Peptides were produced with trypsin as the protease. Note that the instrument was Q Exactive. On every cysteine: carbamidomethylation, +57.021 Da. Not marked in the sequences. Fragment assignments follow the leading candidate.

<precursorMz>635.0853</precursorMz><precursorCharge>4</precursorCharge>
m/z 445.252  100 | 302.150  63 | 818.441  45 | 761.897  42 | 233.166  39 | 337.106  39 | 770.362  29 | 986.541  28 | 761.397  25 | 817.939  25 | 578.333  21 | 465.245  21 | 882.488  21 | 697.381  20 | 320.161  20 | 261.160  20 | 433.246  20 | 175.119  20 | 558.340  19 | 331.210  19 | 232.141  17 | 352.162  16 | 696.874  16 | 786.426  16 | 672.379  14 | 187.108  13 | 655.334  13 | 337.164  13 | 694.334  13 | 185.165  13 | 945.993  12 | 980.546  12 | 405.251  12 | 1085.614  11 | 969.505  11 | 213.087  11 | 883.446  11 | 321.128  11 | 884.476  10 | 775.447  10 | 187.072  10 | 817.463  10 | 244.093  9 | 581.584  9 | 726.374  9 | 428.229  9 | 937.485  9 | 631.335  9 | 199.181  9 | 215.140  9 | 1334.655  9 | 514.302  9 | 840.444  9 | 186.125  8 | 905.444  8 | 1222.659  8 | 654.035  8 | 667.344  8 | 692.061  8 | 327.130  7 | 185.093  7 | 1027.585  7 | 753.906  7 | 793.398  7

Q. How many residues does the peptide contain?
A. It has 23 residues.

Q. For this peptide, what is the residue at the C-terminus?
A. It is arginine (R).

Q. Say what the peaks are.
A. y1 = 175.119, DP-CO internal = 185.093, VS internal = 187.108, DP internal = 213.087, TI internal = 215.140, y2 = 232.141, FI-CO internal = 233.166, FI internal = 261.160, b3-H2O = 302.150, b3 = 320.161, PDN internal = 327.130, y3 = 331.210, a4 = 405.251, y4-NH3 = 428.229, b4 = 433.246, y4 = 445.252, b5-H2O = 514.302, y5 = 558.340, y6 = 672.379, y7 = 786.426, y8-NH3 = 882.488, y17-NH3^2 = 937.485, y17^2 = 945.993, y9-NH3 = 969.505, y9 = 986.541, y10 = 1085.614, y11 = 1222.659

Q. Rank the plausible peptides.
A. ATFIVDPDNTIQHVSINNLNVGR
P(correct): 0.99

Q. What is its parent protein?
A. Alkyl hydroperoxide reductase C (WL73_03670, A0A108EQ43, Burkholderia ubonensis), residues 131 to 153; the same sequence is also encoded elsewhere (other genes: 3).

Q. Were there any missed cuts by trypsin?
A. None present.

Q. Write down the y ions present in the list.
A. y1, y2, y3, y4, y5, y6, y7, y9, y10, y11 and y17.

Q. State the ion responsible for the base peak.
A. For m/z 445.252, the assignment is y4: the last 4 residues (NVGR), charge 1+.